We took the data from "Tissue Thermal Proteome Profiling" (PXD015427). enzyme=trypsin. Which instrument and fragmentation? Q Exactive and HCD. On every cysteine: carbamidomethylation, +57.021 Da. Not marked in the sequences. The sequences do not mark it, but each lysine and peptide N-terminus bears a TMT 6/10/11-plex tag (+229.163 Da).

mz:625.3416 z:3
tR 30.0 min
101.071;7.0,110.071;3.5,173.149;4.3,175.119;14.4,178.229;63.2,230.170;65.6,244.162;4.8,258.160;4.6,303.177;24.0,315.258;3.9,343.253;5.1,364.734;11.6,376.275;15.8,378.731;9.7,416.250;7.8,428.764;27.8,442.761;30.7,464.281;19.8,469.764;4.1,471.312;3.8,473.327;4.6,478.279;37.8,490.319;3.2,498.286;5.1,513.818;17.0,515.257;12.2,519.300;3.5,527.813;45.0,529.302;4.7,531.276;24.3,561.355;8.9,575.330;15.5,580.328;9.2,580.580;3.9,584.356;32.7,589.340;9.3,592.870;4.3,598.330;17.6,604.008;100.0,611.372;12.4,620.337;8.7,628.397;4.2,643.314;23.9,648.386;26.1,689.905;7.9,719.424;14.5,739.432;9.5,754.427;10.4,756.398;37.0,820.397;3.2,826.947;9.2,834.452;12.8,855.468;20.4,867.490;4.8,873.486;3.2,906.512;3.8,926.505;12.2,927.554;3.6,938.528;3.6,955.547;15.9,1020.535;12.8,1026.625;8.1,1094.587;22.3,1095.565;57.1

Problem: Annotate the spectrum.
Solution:
* 175.119 = y1
* 303.177 = y2
* 820.397 = y6
* 258.160 = b2++
* 628.397 = b3
* 378.731 = b4++
* 442.761 = b5++
* 955.547 = b6
* 478.279 = b6++
* 527.813 = b7++
* 584.356 = b8++
* 648.386 = b9++
* 515.257 = y4-CH4SO
* 643.314 = y5-CH4SO
* 756.398 = y6-CH4SO
* 855.468 = y7-CH4SO
* 926.505 = y8-CH4SO
* 498.286 = b2-NH3
* 611.372 = b3-NH3
* 739.432 = b4-NH3
* 867.490 = b5-NH3
* 938.528 = b6-NH3
* 469.764 = b6-NH3++
* 519.300 = b7-NH3++
* 927.554 = a6
* 604.008 = parent-CH4SO+++
* 101.071 = Q immonium
* 230.170 = whole tag

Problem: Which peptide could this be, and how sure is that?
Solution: RELQQAVLQM[+15.9949]EQR
Posterior probability: 99%

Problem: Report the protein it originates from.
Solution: Nucleobindin-1 (Nucb1, Q63083), residues 386 to 398.

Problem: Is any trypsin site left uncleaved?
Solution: Number missed: 1, directly after R1.